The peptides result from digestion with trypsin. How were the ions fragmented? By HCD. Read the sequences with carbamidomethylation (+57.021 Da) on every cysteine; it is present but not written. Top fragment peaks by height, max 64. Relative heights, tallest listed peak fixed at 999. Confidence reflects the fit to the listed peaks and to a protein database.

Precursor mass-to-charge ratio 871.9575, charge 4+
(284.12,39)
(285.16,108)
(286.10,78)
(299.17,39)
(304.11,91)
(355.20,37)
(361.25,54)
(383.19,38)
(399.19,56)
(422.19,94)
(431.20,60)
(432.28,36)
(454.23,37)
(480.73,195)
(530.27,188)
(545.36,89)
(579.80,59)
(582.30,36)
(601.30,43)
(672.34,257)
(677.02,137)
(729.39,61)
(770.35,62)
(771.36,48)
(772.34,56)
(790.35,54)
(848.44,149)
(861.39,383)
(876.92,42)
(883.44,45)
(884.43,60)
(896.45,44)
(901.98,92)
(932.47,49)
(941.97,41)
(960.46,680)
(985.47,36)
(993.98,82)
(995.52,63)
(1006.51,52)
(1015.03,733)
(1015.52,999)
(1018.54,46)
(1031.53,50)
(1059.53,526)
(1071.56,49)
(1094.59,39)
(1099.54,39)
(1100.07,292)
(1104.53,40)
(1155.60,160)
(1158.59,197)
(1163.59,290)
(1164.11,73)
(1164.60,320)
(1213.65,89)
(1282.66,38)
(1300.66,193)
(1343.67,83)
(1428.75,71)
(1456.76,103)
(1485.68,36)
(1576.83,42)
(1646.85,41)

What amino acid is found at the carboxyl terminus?
Lysine, K.

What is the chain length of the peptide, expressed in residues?
Its length is 31 residues.

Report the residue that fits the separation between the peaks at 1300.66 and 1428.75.
Measured gap 128.09 versus residue mass 128.09: a match to lysine (K).

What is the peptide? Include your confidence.
[+43.0058]-M[+15.9949]LRDQSAVVVQGLPEGVAFKHPENYDLATLK
Estimated probability: 99%
Competing matches: none close

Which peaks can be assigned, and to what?
internal PEG 284.12, internal VQG 285.16, internal QGL 299.17, y3 361.25, internal PEGV 383.19, b7-18^2+ 422.19, b7^2+ 431.20, y4 432.28, internal PEGVA 454.23, b8^2+ 480.73, b9^2+ 530.27, y5 545.36, b10^2+ 579.80, y10^2+ 582.30, b12^2+ 672.34, y18^3+ 677.02, b6-18 772.34, b6 790.35, b7 861.39, b8-64 896.45, y16^2+ 901.98, a8 932.47, b8 960.46, b9-64 995.52, y18-17^2+ 1006.51, y18^2+ 1015.03, y18^2+ isotope 1015.52, a9 1031.53, b9 1059.53, y19^2+ 1071.56, b10-64 1094.59, y20^2+ 1100.07, y21-17^2+ 1155.60, b10 1158.59, y10 1163.59, y21^2+ 1164.11, y10 isotope 1164.60, y22^2+ 1213.65, y11 1300.66, b12 1343.67, y12 1428.75, b13 1456.76, y14 1646.85

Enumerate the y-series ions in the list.
y3, y4, y5, y10, y11, y12, y14, y16, y18, y19, y20, y21 and y22.